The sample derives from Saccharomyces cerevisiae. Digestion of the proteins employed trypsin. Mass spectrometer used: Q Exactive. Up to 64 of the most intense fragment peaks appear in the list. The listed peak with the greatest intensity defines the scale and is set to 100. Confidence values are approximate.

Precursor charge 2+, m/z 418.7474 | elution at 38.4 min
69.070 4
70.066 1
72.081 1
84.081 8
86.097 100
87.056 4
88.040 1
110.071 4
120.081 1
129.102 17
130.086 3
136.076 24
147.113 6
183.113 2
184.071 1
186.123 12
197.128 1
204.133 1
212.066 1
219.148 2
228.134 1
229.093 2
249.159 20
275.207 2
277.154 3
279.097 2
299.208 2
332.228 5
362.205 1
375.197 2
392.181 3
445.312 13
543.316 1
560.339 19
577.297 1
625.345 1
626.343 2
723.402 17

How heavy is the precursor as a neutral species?
Result 835.480 Da; calc: (m/z − 1.00728) × 2.

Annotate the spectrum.
147.113 is y1, 275.207 is y2, 332.228 is y3, 445.312 is y4, 560.339 is y5, 723.402 is y6, 362.205 is y6²⁺, 277.154 is b2, 392.181 is b3, 129.102 is y1-H2O, 130.086 is y1-NH3, 543.316 is y5-NH3, 249.159 is a2, 186.123 is internal GK, 279.097 is internal YD, 299.208 is internal LGK, 84.081 is Imm-K-NH3, 86.097 is Imm-L/I, 88.040 is Imm-D, 136.076 is Imm-Y

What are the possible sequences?
IYDLGKK (confidence 99%)

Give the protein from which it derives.
Large ribosomal subunit protein uL16 (RPL10, P41805), residues 33 to 39.

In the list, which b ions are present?
b2 and b3.

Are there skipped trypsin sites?
The peptide has 1, after K6.

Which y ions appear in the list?
y1, y2, y3, y4, y5 and y6.